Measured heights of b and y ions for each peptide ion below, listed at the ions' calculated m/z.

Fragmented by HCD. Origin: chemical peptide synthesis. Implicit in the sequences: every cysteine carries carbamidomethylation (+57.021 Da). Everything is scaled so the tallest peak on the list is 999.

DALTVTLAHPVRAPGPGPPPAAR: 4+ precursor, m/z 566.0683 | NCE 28
175.119(25) "y1"
187.071(189) "b2"
300.155(88) "b3"
304.679(15) "y6^2"
381.716(11) "y8^2"
401.203(45) "b4"
414.246(16) "y4"
447.258(15) "y14^3"
458.754(15) "y10^2"
492.944(51) "y15^3"
500.271(5) "b5"
511.299(26) "y5"
516.623(23) "y16^3"
554.318(48) "y17^3"
572.323(8) "y12^2"
588.001(241) "y18^3"
608.352(12) "y6"
621.023(422) "y19^3"
621.857(7) "y13^2"
649.027(28) "b20^3"
654.706(999) "y20^3"
665.373(12) "y7"
670.383(339) "y14^2"
692.401(468) "y21^3"
738.913(136) "y15^2"
774.431(78) "y16^2"
827.457(24) "b17^2"
830.973(17) "y17^2"
881.497(43) "y18^2"
916.500(8) "y10"

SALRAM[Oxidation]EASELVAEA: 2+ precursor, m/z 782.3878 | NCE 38
159.076(66) "b2"
290.135(102) "y3"
423.711(155) "b8^2"
467.227(68) "b9^2"
531.748(68) "b10^2"
646.334(85) "b6"
775.377(125) "b7"
846.414(216) "b8"
933.446(118) "b9"
1062.488(999) "b10"
1175.573(417) "b11"

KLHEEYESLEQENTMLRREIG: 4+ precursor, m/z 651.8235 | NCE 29
189.123(13) "y2"
242.186(28) "b2"
319.169(47) "b5^2"
379.245(48) "b3"
400.701(115) "b6^2"
465.222(248) "b7^2"
488.274(24) "y8^2"
508.288(45) "b4"
508.738(208) "b8^2"
530.275(44) "y13^3"
545.295(133) "y9^2"
559.286(144) "y14^3"
565.280(85) "b9^2"
602.300(20) "y15^3"
609.817(272) "y10^2"
629.801(50) "b10^2"
637.330(74) "b5"
673.846(693) "y11^2"
693.830(26) "b11^2"
738.367(999) "y12^2"
788.369(17) "y19^3"
794.909(298) "y13^2"
800.394(75) "b6"
838.425(578) "y14^2"
902.947(144) "y15^2"
929.436(67) "b7"
984.478(28) "y16^2"
1016.468(121) "b8"
1129.552(21) "b9"

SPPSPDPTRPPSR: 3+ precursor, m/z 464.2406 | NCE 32
175.119(65) "y1"
185.092(169) "b2"
282.145(21) "b3"
369.177(12) "b4"
405.733(474) "y7^2"
456.257(35) "y4"
463.246(7) "y8^2"
511.773(143) "y9^2"
555.289(120) "y10^2"
603.815(999) "y11^2"
652.341(14) "y12^2"
810.458(12) "y7"
1032.511(10) "b10"

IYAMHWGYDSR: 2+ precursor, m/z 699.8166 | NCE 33
175.119(69) "y1"
262.151(999) "y2"
277.155(354) "b2"
348.192(314) "b3"
377.178(34) "y3"
460.704(271) "y7^2"
479.232(16) "b4"
526.224(104) "y8^2"
540.241(33) "y4"
561.743(125) "y9^2"
597.263(374) "y5"
616.291(100) "b5"
643.275(143) "y10^2"
783.342(547) "y6"
802.370(49) "b6"
859.392(13) "b7"
920.401(317) "y7"
1022.455(7) "b8"
1051.441(102) "y8"
1122.479(198) "y9"
1137.482(67) "b9"
1285.542(34) "y10"

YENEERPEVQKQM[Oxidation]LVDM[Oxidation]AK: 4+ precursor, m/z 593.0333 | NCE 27
147.113(29) "y1"
218.150(10) "y2"
293.113(218) "b2"
365.185(24) "y3"
407.156(14) "b3"
411.175(18) "b6^2"
480.212(24) "y4"
484.233(18) "y8^2"
516.930(16) "y13^3"
548.280(26) "y9^2"
568.964(29) "y14^3"
579.281(33) "y5"
611.978(91) "y15^3"
612.310(117) "y10^2"
637.786(9) "b10^2"
654.992(106) "y16^3"
661.844(19) "y11^2"
692.365(31) "y6"
693.007(999) "y17^3"
736.021(396) "y18^3"
774.892(32) "y13^2"
839.400(33) "y7"
917.464(8) "y15^2"
967.459(17) "y8"
981.985(10) "y16^2"
1095.554(8) "y9"

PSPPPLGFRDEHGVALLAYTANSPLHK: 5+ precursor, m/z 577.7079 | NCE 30
147.113(899) "y1"
185.092(939) "b2"
284.172(507) "y2"
348.195(123) "y6^2"
383.714(83) "y7^2"
463.230(312) "b13^3"
476.250(287) "b5"
494.309(633) "y4"
496.253(377) "b14^3"
519.932(952) "b15^3"
557.626(403) "b16^3"
581.341(547) "y5"
595.321(120) "b17^3"
664.372(339) "y12^2"
695.383(999) "y6"
699.891(113) "y13^2"
766.421(658) "y7"
779.394(474) "b15^2"
835.936(568) "b16^2"
867.468(412) "y8"
868.462(432) "y24^3"
892.478(132) "b17^2"
1030.532(130) "y9"

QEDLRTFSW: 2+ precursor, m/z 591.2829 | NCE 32
205.097(909) "y1"
258.108(98) "b2"
292.129(875) "y2"
373.135(35) "b3"
439.198(16) "y3"
445.722(17) "b7^2"
489.238(484) "b8^2"
642.321(38) "b5"
696.346(364) "y5"
743.368(51) "b6"
809.430(541) "y6"
890.437(141) "b7"
924.457(999) "y7"
977.469(210) "b8"
1053.500(223) "y8"

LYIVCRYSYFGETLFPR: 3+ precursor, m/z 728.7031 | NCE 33
175.119(71) "y1"
272.172(140) "y2"
277.155(488) "b2"
390.239(80) "b3"
403.223(30) "b6^2"
419.240(179) "y3"
532.324(130) "y4"
633.372(228) "y5"
762.414(82) "y6"
768.386(45) "y12^2"
805.439(14) "b6"
819.436(439) "y7"
848.401(250) "y13^2"
897.935(617) "y14^2"
954.477(999) "y15^2"
966.504(195) "y8"
968.502(31) "b7"
1036.009(235) "y16^2"
1055.534(72) "b8"
1129.568(67) "y9"
1216.600(46) "y10"
1218.598(113) "b9"
1379.663(37) "y11"
1422.688(10) "b11"

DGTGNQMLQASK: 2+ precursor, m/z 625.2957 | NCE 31
147.113(266) "y1"
173.056(147) "b2"
234.145(654) "y2"
274.103(203) "b3"
305.182(882) "y3"
331.125(40) "b4"
433.241(674) "y4"
445.168(110) "b5"
460.237(40) "y8^2"
488.748(12) "y9^2"
539.271(49) "y10^2"
546.325(822) "y5"
573.226(94) "b6"
677.365(999) "y6"
704.267(49) "b7"
805.424(490) "y7"
817.351(36) "b8"
919.467(470) "y8"
976.488(847) "y9"
1016.447(14) "b10"
1077.536(55) "y10"